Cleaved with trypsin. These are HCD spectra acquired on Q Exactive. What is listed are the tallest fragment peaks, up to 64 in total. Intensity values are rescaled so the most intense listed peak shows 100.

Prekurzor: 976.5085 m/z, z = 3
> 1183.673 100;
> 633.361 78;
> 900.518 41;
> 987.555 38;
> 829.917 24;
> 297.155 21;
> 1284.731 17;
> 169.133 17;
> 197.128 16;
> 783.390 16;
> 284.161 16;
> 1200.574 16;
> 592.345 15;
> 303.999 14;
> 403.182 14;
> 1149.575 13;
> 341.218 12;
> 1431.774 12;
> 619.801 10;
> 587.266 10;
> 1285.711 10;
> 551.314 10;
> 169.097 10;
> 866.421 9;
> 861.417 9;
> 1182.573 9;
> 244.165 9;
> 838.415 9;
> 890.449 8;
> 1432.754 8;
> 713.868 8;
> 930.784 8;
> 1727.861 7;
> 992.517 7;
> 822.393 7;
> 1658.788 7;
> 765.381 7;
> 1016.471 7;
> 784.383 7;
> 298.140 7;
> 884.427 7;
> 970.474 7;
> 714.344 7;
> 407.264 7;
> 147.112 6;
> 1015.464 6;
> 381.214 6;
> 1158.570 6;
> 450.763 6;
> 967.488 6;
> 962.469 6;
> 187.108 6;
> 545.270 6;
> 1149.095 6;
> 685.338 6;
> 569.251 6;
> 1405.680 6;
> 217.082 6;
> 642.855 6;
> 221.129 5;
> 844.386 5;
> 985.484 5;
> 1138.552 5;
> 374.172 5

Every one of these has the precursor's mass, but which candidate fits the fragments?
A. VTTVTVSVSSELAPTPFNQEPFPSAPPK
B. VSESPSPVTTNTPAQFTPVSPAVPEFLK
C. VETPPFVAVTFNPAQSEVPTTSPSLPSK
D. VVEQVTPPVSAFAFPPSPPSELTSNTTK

B fits best.

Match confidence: 0.99
Labelled peaks: y_1 (147.112); y_3 (407.264); y_5 (633.361); y_8 (900.518); y_8^2+ (450.763); y_9 (987.555); y_11 (1183.673); y_11^2+ (592.345); y_12 (1284.731); y_12^2+ (642.855); y_13 (1431.774); b_2 (187.108); b_4 (403.182); b_6 (587.266); b_8 (783.390); b_9 (884.427); b_10 (985.484); b_12 (1200.574); b_2-18 (169.097); b_3-18 (298.140); b_6-18 (569.251); b_8-18 (765.381); b_9-18 (866.421); b_12-18 (1182.573); internal PV-28 (169.133); internal PV (197.128); internal SE (217.082); internal SPV (284.161); internal PAQ (297.155); internal PEF (374.172); internal PSPV (381.214); internal PAQFT (545.270)